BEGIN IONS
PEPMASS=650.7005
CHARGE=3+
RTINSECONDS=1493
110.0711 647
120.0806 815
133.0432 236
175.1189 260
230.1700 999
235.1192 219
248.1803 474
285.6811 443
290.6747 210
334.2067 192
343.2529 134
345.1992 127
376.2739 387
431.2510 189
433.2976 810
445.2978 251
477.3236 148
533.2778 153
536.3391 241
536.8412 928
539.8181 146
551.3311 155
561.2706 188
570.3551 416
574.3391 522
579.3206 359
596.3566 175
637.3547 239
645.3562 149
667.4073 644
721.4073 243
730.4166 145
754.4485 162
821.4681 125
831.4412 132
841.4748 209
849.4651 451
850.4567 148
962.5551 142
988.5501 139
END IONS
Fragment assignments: 376.2739 is y(1) +K(tmt); 433.2976 is y(2) +G; 570.3551 is y(3) +H; 285.6811 is y(3)++; 667.4073 is y(4) +P; 334.2067 is y(4)++; 754.4485 is y(5) +S; 841.4748 is y(6) +S; 988.5501 is y(7) +F; 445.2978 is b(2) +SK(tmt); 574.3391 is b(3) +E; 721.4073 is b(4) +F; 849.4651 is b(5) +Q; 962.5551 is b(6) +L; 821.4681 is a(5); 235.1192 is int(PH); 110.0711 is imm. H; 120.0806 is imm. F; 230.1700 is tag ion
Suggested sequence: SK(tmt)EFQLFSSPHGK(tmt)
Confidence: 0.99
Runners-up: none close
Modified residues: a TMT 6/10/11-plex tag on K2 and a TMT 6/10/11-plex tag on K13; Calculated mass: 1949.0776 Da; Mass error: +1.0 ppm; Matched intensity: 61%; Bond coverage: 11 of 12; Protein: Serotransferrin (TF, P02787); Taxon: Homo sapiens; Observed mass: 1949.080 Da; Residues the ladder does not order: S1-K2

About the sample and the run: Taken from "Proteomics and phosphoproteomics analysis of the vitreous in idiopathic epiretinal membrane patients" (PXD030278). Biological source: Homo sapiens. The sample: material: vitreous humor. Digested with trypsin. How were the spectra acquired? On Orbitrap Exploris 480, using HCD.